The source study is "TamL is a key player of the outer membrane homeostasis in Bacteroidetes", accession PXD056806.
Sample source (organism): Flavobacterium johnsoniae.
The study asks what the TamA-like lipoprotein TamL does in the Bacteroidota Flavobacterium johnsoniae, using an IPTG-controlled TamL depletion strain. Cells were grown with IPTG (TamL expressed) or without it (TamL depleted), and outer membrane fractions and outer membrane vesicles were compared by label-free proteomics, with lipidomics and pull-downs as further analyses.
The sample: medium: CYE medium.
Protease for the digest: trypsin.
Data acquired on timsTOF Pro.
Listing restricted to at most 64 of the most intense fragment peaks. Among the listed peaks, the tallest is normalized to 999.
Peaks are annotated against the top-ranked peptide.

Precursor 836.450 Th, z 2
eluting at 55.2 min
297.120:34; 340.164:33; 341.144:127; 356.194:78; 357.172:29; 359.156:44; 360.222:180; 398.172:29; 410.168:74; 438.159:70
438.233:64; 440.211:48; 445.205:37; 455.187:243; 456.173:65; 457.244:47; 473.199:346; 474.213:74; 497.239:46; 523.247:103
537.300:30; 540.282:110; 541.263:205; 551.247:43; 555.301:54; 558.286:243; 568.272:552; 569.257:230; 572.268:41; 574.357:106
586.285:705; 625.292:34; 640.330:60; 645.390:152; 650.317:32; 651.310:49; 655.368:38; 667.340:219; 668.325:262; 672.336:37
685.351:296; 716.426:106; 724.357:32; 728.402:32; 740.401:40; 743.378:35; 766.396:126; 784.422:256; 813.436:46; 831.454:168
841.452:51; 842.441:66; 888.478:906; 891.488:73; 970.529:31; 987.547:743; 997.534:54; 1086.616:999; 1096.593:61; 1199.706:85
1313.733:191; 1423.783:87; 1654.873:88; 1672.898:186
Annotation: y3 +NVK at 360.22, y5 +TI at 574.36, y6 +A at 645.39, y7 +A at 716.43, y8 +D at 831.45, y9 +G at 888.48, y10 +V at 987.55, y11 +V at 1086.62, y12 +I at 1199.71, y13 +N at 1313.73, b3 +ETQ at 359.16, b4 +N at 473.20, b5 +I at 586.29, b6 +V at 685.35, b7 +V at 784.42, b8 +G at 841.45, y8-H2O at 813.44, y10-NH3 at 970.53, y14-H2O at 1423.78, b3-H2O at 341.14, b4-H2O at 455.19, b4-NH3 at 456.17, b5-H2O at 568.27, b5-NH3 at 569.26, b6-H2O at 667.34, b6-NH3 at 668.33, b7-H2O at 766.40, a4 at 445.21, a5 at 558.29, int(QNI) at 356.19
Interpretation: ETQNIVVGDAATINVK (0.99)
Modifications: none
Elemental formula: C71H122N20O26
Explained intensity: 79%
Bonds covered: 10 of 15
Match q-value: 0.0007
Specificity: one end was not made by the enzyme
Order taken from the database: E1-Q3, T12-I13, N14-K16